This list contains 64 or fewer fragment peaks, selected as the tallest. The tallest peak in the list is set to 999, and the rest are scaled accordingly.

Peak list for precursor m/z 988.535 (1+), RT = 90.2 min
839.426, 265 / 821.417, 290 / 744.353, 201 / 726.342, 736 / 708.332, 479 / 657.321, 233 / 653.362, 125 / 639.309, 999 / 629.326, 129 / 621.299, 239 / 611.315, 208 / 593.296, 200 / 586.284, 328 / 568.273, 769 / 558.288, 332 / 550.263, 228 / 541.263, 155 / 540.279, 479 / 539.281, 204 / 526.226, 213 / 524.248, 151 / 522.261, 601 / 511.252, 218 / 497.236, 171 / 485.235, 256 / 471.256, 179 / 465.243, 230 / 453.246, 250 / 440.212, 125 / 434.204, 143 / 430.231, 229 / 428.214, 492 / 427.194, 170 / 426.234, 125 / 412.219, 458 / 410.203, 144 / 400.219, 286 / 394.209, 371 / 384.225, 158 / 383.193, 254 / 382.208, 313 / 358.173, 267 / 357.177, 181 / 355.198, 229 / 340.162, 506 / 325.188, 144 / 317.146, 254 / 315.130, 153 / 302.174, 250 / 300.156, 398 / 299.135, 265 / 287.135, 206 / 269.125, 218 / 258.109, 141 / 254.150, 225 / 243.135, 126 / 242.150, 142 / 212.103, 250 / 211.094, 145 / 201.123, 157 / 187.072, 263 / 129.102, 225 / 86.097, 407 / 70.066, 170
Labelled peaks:
b2	187.072
b3	300.156
b4	357.177
b5	428.214
b6	485.235
b7	586.284
b8	657.321
b9	744.353
b5-H2O	410.203
b7-H2O	568.273
b8-H2O	639.309
b9-H2O	726.342
b10-H2O	839.426
a5	400.219
a7	558.288
a8	629.326
internal-LGA	242.150
internal-GAGT	287.135
internal-GTAS	317.146
imm. L/I	86.097
Possible sequences:
1) GELGAGTASIL	high
PTMs: none
Monoisotopic mass: 987.5237 Da
Cleavages seen: 8 of 10
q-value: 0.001
Protein's organism: Homo sapiens
Neutral mass: 987.528 Da

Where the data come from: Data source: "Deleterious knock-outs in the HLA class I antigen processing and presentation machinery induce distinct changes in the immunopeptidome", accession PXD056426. The sample derives from Homo sapiens. The sample: strain: HAP1; material: cultured cells; extract: HLA class I immunopeptides (W6/32 immunoprecipitation). Peptides analyzed as is, no protease digest. Measured on Q Exactive HF (HCD).